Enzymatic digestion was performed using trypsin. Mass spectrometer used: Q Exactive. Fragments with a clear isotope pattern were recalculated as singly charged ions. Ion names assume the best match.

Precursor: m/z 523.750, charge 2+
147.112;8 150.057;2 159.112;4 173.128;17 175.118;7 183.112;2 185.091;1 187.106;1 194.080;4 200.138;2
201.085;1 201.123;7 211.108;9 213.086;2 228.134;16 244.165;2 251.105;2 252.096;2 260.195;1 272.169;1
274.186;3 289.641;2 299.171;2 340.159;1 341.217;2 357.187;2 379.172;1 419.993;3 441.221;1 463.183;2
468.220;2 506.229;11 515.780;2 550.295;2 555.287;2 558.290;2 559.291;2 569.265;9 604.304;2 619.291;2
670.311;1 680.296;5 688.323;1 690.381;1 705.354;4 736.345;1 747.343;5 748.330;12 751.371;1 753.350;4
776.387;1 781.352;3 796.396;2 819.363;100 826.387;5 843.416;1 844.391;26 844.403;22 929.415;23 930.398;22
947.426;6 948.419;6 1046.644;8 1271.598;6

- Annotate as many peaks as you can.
  819.363: y7 | 929.415: y8-H2O | 930.398: y8-NH3 | 228.134: b2 | 748.330: y6 | 211.108: b2-NH3 | 947.426: y8 | 150.057: y1 | 213.086: int. PD | 357.187: int. AER | 200.138: a2 | 619.291: y5 | 796.396: b7 | 463.183: y4 | 251.105: y2 | 299.171: b3 | 201.085: int. AE | 185.091: int. PD-CO

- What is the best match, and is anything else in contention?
  VQAERPDTM (prob. 99%)